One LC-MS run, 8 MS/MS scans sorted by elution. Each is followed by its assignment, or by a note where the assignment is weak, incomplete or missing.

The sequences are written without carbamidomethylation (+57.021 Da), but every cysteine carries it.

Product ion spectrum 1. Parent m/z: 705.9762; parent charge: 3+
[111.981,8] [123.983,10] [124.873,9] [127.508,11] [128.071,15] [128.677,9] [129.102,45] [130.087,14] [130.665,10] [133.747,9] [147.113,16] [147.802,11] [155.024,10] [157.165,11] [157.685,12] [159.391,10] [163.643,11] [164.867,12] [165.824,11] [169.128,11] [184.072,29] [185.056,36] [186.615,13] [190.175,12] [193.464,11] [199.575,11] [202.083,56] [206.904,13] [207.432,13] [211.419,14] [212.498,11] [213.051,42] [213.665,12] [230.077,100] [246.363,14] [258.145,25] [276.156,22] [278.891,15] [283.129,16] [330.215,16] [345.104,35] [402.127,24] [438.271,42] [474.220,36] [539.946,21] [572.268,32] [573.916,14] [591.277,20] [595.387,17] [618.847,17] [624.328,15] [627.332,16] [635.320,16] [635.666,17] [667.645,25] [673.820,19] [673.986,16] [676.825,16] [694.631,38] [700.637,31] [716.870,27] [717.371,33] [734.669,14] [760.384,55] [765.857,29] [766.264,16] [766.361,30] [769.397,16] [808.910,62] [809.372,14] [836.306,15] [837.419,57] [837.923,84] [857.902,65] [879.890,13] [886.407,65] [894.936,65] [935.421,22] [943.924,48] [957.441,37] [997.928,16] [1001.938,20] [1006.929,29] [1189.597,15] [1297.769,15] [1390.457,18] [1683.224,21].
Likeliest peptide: NDDGPSGQTSESLKKS(ph)EEK
Reliability: 85%
Next best: NDDGPSGQTSES(ph)LKKSEEK (prob. 5%); NDDGPSGQTS(ph)ESLKKSEEK (prob. 5%)
Too few site-determining ions to place the modification firmly.
Source protein: SAFB-like transcription modulator (Sltm, Q8CH25)
Species: Mus musculus
Stretches of unproven order: N1-D2, G7-E17
Annotated peaks (top candidate): {"b2": 230.08, "y16-H3PO4²⁺+i": 837.92, "y15²⁺": 857.90, "y17-H3PO4²⁺": 894.94, "y16²⁺": 886.41, "y15-H3PO4²⁺": 808.91, "y16-H3PO4²⁺": 837.42, "a2": 202.08, "y14-H3PO4²⁺": 760.38, "y17²⁺": 943.92, "y1-H2O": 129.10, "b2-NH3": 213.05, "y4-H3PO4": 474.22, "b3": 345.10, "y13-H3PO4²⁺+i": 717.37, "y13²⁺+i": 766.36, "y13²⁺": 765.86, "y13-H3PO4²⁺": 716.87, "y2-H2O": 258.15, "b4": 402.13, "y2": 276.16, "y16³⁺": 591.28, "y1": 147.11, "y11-H3PO4²⁺": 624.33, "y14²⁺": 809.37, "y1-NH3": 130.09}

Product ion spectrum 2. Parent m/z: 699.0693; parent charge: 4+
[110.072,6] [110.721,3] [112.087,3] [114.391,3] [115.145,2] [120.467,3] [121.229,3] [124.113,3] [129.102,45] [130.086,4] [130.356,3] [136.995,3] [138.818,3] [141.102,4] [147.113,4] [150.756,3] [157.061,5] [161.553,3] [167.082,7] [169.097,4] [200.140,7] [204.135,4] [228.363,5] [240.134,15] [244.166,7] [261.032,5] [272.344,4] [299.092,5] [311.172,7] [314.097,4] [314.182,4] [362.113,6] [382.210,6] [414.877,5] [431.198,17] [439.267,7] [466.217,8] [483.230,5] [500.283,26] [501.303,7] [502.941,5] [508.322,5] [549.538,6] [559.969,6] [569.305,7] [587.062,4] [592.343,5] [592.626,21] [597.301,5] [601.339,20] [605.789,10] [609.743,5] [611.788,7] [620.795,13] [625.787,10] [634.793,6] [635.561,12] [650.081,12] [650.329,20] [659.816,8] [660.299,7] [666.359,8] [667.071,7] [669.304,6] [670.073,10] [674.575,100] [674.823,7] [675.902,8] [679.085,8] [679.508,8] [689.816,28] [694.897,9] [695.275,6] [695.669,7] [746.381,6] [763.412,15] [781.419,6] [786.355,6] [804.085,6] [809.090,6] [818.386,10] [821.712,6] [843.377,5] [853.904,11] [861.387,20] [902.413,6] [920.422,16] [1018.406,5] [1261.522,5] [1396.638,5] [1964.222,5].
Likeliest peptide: SS(ph)PSNRPPDGPGHQPAAAKPPS(ph)PAQGK
Reliability: 80%
Next best: S(ph)SPSNRPPDGPGHQPAAAKPPS(ph)PAQGK (prob. 15%)
Too few site-determining ions to place the modification firmly.
Annotated peaks (top candidate): {"precursor-H3PO4⁴⁺": 674.58, "y1-H2O": 129.10, "y5": 500.28, "y18³⁺": 592.63, "y13-H3PO4²⁺": 601.34, "y13²⁺": 650.33, "y8": 861.39, "y8²⁺": 431.20, "b9-H3PO4": 920.42, "int(PAA)": 240.13, "y8-H3PO4": 763.41, "y25⁴⁺": 635.56, "b18-H3PO4²⁺": 853.90, "b17-H3PO4²⁺": 818.39, "y7-H3PO4": 666.36, "y6-H3PO4": 569.31, "y21³⁺": 695.67, "int(AK)": 200.14, "int(PAAA)": 311.17, "precursor-H3PO4⁴⁺+i": 674.82, "int(PAAAK)": 439.27, "b13-H3PO4²⁺": 634.79, "imm. H": 110.07, "y8-H3PO4²⁺": 382.21, "int(PPS(ph))": 362.11, "b14-H3PO4": 1396.64, "b2-H3PO4": 157.06, "y8-H2O": 843.38, "b9": 1018.41, "y3-H2O": 314.18, "int(PA)": 169.10, "int(PA-CO)": 141.10, "y2": 204.14, "y1": 147.11, "y1-NH3": 130.09, "imm. R-NH3": 112.09}

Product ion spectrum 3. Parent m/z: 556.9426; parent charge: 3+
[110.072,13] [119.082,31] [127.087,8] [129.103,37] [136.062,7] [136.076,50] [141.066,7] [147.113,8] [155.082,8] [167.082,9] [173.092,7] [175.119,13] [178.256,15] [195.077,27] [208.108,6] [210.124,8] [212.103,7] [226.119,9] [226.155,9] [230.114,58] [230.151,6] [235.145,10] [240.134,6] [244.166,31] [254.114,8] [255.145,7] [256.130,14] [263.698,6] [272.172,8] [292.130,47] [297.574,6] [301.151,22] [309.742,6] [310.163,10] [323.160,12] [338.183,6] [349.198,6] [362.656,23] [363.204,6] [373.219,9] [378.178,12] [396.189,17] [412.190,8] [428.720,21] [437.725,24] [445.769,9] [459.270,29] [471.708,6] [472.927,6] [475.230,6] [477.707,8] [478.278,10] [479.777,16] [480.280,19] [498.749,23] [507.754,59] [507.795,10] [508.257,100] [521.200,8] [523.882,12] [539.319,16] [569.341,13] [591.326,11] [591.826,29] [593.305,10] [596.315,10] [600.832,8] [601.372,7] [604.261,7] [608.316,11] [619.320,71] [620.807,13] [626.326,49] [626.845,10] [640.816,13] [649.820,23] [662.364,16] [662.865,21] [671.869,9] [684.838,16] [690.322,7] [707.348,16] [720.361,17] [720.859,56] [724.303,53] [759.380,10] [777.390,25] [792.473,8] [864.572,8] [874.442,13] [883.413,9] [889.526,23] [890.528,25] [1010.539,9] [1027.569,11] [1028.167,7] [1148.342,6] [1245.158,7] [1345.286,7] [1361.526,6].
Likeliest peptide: TQAAGPSS(ph)PPRPPTPK
Reliability: 98%
Source protein: DNA repair protein XRCC1 (Xrcc1, Q60596)
Species: Mus musculus
Stretches of unproven order: T1-Q2, A4-G5, P6-S8, P10-R11, P12-T14
Annotated peaks: {"b6-H2O": 508.26, "b2": 230.11, "y1-H2O": 129.10, "y2": 244.17, "y8+i": 890.53, "y8": 889.53, "b3": 301.15, "y9-H3PO4²⁺+i": 480.28, "y14²⁺": 720.36, "y5": 539.32, "y13²⁺": 684.84, "y9-H3PO4²⁺": 479.78, "y11²⁺": 620.81, "y2-H2O": 226.16, "int(AGP)": 226.12, "y7": 792.47, "y1": 147.11, "b2-H2O": 212.10}

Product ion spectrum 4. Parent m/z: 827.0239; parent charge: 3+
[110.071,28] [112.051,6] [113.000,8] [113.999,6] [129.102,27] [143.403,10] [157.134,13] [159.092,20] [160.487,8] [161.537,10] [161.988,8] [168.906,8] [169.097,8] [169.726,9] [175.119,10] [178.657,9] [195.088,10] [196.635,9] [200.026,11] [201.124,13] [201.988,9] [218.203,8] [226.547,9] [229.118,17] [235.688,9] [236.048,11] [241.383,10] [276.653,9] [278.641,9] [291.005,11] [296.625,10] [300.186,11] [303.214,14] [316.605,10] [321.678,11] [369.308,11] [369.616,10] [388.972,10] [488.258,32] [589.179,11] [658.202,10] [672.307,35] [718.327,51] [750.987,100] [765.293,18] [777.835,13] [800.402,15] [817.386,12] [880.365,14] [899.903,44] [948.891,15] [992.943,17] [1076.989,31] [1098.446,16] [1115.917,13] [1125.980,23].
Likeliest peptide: VEPAWHDQDETSSVKS(ph)DGAGGAR
Reliability: 90%
Source protein: La-related protein 1 (Larp1, Q6ZQ58)
Species: Mus musculus
Stretches of unproven order: V1-E2, P3-W5, D7-D17, G18-A22
Annotated peaks: {"y21³⁺": 750.99, "y18-H3PO4²⁺": 899.90, "y8-H3PO4": 672.31, "y6": 488.26, "y21-H3PO4²⁺": 1076.99, "imm. H": 110.07, "y21²⁺": 1125.98, "imm. W": 159.09, "b2": 229.12, "y19-H3PO4²⁺": 992.94, "y9-H3PO4": 800.40, "y18²⁺": 948.89, "y17²⁺": 880.37, "a2": 201.12, "y1": 175.12}

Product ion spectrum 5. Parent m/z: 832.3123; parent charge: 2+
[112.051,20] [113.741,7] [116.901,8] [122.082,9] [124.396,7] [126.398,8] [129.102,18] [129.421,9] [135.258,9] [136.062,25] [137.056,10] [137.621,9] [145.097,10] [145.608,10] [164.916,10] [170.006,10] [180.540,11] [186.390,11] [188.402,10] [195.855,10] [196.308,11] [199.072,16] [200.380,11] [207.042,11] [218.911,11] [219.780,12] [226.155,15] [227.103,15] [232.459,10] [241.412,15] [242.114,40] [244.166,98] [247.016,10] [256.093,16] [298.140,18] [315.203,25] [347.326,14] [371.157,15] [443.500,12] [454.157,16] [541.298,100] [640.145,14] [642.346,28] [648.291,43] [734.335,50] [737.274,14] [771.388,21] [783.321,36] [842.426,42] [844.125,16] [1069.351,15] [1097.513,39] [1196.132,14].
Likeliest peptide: T(ph)ASEGS(ph)EAETPEAPK
Reliability: 60%
Next best: TAS(ph)EGS(ph)EAETPEAPK (prob. 40%)
Too few site-determining ions to place the modification firmly.
Source protein: La-related protein 7 (Larp7, Q05CL8)
Species: Mus musculus
Annotated peaks (top candidate): {"y5": 541.30, "y2": 244.17, "y8": 842.43, "b3-H3PO4": 242.11, "y11-H3PO4": 1097.51, "precursor-H3PO4²⁺": 783.32, "y6": 642.35, "y3": 315.20, "y7": 771.39, "y1-H2O": 129.10, "int(PEA)": 298.14, "y2-H2O": 226.16, "b4-H3PO4": 371.16, "int(PE)": 227.10}

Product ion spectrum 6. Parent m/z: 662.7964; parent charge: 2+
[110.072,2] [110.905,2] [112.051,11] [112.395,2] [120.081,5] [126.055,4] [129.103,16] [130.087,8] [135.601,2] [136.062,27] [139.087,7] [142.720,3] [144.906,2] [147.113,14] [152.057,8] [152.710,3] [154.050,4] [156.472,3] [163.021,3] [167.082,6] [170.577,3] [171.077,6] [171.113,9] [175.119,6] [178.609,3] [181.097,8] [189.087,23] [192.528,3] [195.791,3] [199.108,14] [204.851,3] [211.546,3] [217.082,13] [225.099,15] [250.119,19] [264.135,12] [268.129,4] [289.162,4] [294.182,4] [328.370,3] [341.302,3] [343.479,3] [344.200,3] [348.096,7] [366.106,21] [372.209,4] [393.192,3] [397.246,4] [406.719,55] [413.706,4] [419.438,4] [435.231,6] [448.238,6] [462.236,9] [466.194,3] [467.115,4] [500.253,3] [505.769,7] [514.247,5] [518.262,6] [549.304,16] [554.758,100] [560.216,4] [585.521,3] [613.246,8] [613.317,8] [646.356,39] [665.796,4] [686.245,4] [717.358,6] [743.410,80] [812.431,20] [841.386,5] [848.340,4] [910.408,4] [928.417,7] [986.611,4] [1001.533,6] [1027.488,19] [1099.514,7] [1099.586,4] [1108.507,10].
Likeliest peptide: SEPTS(ph)PPPSAFK
Reliability: 99%
Source protein: Proline and serine-rich protein 1 (Proser1, Q5PRE5)
Species: Mus musculus
Stretches of unproven order: S1-E2, P3-T4, P8-A10
Annotated peaks: {"y10²⁺": 554.76, "y7": 743.41, "y8-H3PO4²⁺": 406.72, "y6": 646.36, "a2": 189.09, "int(PTS(ph))": 366.11, "y8-H3PO4": 812.43, "y1-H2O": 129.10, "y5": 549.30, "y1": 147.11, "int(PT)": 199.11, "b2": 217.08, "y10": 1108.51, "int(PT-CO)": 171.11, "y1-NH3": 130.09, "int(PT-H2O)": 181.10, "int(PTS(ph)-H2O)": 348.10, "y10-H3PO4²⁺": 505.77, "imm. F": 120.08, "y8": 910.41, "y2": 294.18, "y7²⁺": 372.21, "int(PTS(ph)PP)": 560.22, "int(PPSAF)": 500.25}

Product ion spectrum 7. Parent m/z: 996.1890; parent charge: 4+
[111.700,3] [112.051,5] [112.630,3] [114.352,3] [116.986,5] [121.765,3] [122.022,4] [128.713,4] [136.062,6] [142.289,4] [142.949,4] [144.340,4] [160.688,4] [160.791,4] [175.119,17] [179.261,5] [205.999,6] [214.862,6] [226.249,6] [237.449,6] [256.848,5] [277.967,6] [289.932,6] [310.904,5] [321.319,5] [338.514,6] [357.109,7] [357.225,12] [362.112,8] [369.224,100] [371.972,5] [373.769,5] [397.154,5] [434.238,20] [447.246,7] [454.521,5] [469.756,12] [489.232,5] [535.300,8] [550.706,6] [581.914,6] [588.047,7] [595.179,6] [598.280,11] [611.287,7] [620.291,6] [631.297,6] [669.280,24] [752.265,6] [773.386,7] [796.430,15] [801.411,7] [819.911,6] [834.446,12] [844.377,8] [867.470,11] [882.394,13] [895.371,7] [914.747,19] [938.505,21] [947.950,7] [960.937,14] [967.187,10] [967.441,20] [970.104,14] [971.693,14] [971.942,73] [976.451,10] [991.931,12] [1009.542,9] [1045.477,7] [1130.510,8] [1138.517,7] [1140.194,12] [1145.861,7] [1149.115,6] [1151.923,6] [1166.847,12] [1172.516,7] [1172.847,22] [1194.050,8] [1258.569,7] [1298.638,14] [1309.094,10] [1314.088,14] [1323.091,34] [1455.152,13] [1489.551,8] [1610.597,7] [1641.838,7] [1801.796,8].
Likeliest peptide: TVRPEVNAAASSDEVCDGDREKEEPPS(ph)PVETT(ph)PPR
Reliability: 60%
Next best: TVRPEVNAAASSDEVCDGDREKEEPPS(ph)PVET(ph)TPPR (prob. 25%)
Too few site-determining ions to place the modification firmly.
Source protein: Lysine-specific demethylase PHF2 (Phf2, Q9WTU0)
Species: Mus musculus
Annotated peaks (top candidate): {"y3": 369.22, "b24²⁺": 1323.09, "y11²⁺": 669.28, "b9": 938.51, "b8²⁺": 434.24, "b25³⁺": 914.75, "y1": 175.12, "b7": 796.43, "precursor-H3PO4⁴⁺": 971.69, "b24-H2O²⁺": 1314.09, "b13": 1298.64, "b24³⁺": 882.39, "b9²⁺": 469.76, "precursor-NH3⁴⁺": 991.93, "b3": 357.23, "b8": 867.47, "y8": 976.45, "b10": 1009.54, "int(PPS(ph))": 362.11, "b17": 1801.80, "b22²⁺": 1194.05, "y22³⁺": 895.37, "y9-H3PO4": 1045.48, "b23²⁺": 1258.57, "y11-H3PO4²⁺": 620.29}

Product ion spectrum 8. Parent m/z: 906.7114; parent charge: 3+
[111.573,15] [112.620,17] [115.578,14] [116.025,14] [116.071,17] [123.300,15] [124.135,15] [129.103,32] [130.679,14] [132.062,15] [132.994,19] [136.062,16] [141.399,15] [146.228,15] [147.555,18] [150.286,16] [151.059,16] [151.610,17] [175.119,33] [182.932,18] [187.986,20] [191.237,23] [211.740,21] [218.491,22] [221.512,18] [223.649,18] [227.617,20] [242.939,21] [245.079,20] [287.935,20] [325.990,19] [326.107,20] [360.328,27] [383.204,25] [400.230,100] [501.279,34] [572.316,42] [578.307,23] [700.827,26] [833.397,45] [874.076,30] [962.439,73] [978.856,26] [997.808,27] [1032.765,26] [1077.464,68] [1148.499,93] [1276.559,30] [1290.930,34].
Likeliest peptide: SGT(ph)PPRPGS(ph)VTNMQADECTATPQR
Reliability: 35%
Next best: SGT(ph)PPRPGSVT(ph)NMQADECTATPQR (prob. 25%); S(ph)GTPPRPGS(ph)VTNMQADECTATPQR (prob. 10%); S(ph)GTPPRPGSVT(ph)NMQADECTATPQR (prob. 5%)
Too few site-determining ions to place the modification firmly.
Source protein: Serine/arginine repetitive matrix protein 2 (Srrm2, Q8BTI8)
Species: Mus musculus
Annotated peaks (top candidate): {"y3": 400.23, "y10": 1148.50, "y8": 962.44, "y9": 1077.46, "y7": 833.40, "y5": 572.32, "y4": 501.28, "y1": 175.12, "y11": 1276.56, "y3-NH3": 383.20, "b6-H3PO4": 578.31, "int(DE)": 245.08}

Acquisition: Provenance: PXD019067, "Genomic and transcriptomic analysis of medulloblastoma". Sample organism: Mus musculus. The study asks how loss of the nuclear-envelope phosphatase CTDNEP1 drives MYC-amplified medulloblastoma. Label-free phosphoproteomics compared primary cerebellar neural progenitor cells from Ctdnep1 conditional knockout mice with control mice to find candidate CTDNEP1 substrates. The sample: material: cerebellar neural progenitor cells (primary culture); extract: phosphopeptides. The proteins underwent trypsin digestion. Analysis was carried out on LTQ Orbitrap Elite.